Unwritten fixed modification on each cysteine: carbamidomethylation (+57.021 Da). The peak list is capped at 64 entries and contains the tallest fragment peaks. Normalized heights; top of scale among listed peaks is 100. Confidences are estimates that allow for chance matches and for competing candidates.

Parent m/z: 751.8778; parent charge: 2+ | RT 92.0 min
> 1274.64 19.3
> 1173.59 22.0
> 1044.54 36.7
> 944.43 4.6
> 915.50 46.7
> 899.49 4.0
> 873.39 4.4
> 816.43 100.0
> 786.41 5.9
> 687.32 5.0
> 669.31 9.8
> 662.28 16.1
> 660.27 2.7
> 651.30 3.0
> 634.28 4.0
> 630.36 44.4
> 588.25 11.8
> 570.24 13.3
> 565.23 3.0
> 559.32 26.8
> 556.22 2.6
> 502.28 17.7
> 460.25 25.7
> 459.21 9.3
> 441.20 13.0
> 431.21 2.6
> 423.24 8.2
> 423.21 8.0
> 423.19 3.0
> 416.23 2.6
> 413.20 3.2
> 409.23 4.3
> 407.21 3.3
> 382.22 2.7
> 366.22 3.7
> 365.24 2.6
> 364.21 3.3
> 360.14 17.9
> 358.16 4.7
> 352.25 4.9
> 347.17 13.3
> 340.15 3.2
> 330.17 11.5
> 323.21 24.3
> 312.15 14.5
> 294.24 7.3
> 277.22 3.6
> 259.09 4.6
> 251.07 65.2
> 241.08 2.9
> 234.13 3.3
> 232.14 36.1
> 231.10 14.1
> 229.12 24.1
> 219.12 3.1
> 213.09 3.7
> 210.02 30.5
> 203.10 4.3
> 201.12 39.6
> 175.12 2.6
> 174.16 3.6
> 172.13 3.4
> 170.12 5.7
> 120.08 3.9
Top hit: DLTEEVWAVLDGR
Confidence: 99%
Modified residues: none | Calculated mass: 1501.7413 Da | Precursor mass error: -0.2 ppm | Cleavages seen: 11 of 12 | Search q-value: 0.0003 | Order not fixed by the main ion series: D1-L2
Fragment ions:
| m/z | ion |
|---|---|
| 175.12 | y1 |
| 201.12 | a2 |
| 203.10 | internal TE-CO |
| 213.09 | internal TE-H2O |
| 229.12 | b2 |
| 231.10 | internal TE |
| 232.14 | y2 |
| 241.08 | internal EE-H2O |
| 259.09 | internal EE |
| 312.15 | b3-H2O |
| 330.17 | b3 |
| 340.15 | internal EEV-H2O |
| 347.17 | y3 |
| 358.16 | internal EEV |
| 360.14 | internal TEE |
| 431.21 | a4 |
| 441.20 | b4-H2O |
| 459.21 | b4 |
| 460.25 | y4 |
| 559.32 | y5 |
| 570.24 | b5-H2O |
| 588.25 | b5 |
| 630.36 | y6 |
| 669.31 | b6-H2O |
| 687.32 | b6 |
| 816.43 | y7 |
| 873.39 | b7 |
| 915.50 | y8 |
| 944.43 | b8 |
| 1044.54 | y9 |
| 1173.59 | y10 |
| 1274.64 | y11 |

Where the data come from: Organism: Candida albicans. Conditions of this sample: strain: SC5314; material: biofilm-derived extracellular vesicles; medium: RPMI 1640 with HEPES; time: 48 h biofilm growth. Proteins were proteolysed with trypsin. Mass spectrometer used: Q Exactive HF.